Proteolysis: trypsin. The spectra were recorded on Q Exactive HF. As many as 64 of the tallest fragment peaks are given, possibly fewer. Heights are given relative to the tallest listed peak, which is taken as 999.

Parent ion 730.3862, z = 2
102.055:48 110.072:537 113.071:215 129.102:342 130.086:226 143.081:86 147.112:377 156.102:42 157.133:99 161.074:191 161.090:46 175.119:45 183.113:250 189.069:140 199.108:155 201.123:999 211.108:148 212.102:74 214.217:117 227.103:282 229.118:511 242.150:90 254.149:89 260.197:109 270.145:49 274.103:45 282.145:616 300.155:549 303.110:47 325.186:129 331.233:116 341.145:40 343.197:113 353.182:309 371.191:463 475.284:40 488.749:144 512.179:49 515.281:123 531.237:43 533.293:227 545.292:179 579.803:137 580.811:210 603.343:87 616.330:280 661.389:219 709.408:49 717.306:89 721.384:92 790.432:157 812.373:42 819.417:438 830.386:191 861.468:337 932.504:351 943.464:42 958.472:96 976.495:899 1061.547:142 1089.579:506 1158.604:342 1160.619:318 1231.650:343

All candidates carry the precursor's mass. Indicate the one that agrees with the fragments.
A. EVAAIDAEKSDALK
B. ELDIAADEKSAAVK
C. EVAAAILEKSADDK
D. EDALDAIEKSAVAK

A
Match counts for b and y ions: 18 for A, 2 for B, 10 for C and 2 for D.

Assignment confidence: firm, 99%
Peak identities: {"147.11": "y1", "260.20": "y2", "331.23": "y3", "533.29": "y5", "661.39": "y6", "790.43": "y7", "861.47": "y8", "976.50": "y9", "488.75": "y9^2", "1089.58": "y10", "545.29": "y10^2", "1160.62": "y11", "580.81": "y11^2", "1231.65": "y12", "616.33": "y12^2", "229.12": "b2", "300.16": "b3", "371.19": "b4", "129.10": "y1-18", "130.09": "y1-17", "515.28": "y5-18", "211.11": "b2-18", "282.15": "b3-18", "353.18": "b4-18", "102.06": "a1", "201.12": "a2", "343.20": "a4", "721.38": "precursor-18^2", "143.08": "internal-AA", "242.15": "internal-VAA", "274.10": "internal-SDA"}